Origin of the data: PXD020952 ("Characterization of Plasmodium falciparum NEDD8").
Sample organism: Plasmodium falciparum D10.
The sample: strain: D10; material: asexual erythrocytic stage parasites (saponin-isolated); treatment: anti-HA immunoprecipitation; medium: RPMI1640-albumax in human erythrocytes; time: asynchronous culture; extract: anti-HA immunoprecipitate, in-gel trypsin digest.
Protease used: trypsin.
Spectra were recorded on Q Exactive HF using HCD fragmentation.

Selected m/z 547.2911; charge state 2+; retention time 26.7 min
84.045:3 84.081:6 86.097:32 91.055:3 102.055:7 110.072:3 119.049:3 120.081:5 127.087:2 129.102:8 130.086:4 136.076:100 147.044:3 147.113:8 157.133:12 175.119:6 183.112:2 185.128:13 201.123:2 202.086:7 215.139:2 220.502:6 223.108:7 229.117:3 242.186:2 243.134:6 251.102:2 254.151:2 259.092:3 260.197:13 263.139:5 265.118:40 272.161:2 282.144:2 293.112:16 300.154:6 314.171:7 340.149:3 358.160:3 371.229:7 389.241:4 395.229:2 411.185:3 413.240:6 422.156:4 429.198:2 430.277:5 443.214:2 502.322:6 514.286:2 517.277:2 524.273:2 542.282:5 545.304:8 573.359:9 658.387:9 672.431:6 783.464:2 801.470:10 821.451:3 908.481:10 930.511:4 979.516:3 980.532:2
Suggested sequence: YEEVALEIK
Confidence: confident, 99%
Theoretical neutral mass: 1092.5703 Da; Mass error: -2.4 ppm; Explained intensity: 75%; Stretches of unproven order: none
Assigned peaks: 84.05 Imm-E-H2O | 84.08 Imm-K-NH3 | 86.10 Imm-L/I | 102.06 Imm-E | 129.10 y1-H2O | 130.09 y1-NH3 | 136.08 Imm-Y | 147.11 y1 | 157.13 int. AL-CO | 185.13 int. AL | 201.12 int. EV-CO | 215.14 int. LE-CO | 229.12 int. EV | 242.19 y2-H2O | 243.13 int. LE | 259.09 int. EE | 260.20 y2 | 265.12 a2 | 282.14 int. EVA-H2O | 293.11 b2 | 300.15 int. EVA | 314.17 int. ALE | 340.15 int. EEV-H2O | 358.16 int. EEV | 371.23 y3-H2O | 389.24 y3 | 413.24 int. EVAL | 422.16 b3 | 429.20 int. EEVA | 502.32 y4 | 573.36 y5 | 672.43 y6 | 783.46 y7-H2O | 801.47 y7 | 930.51 y8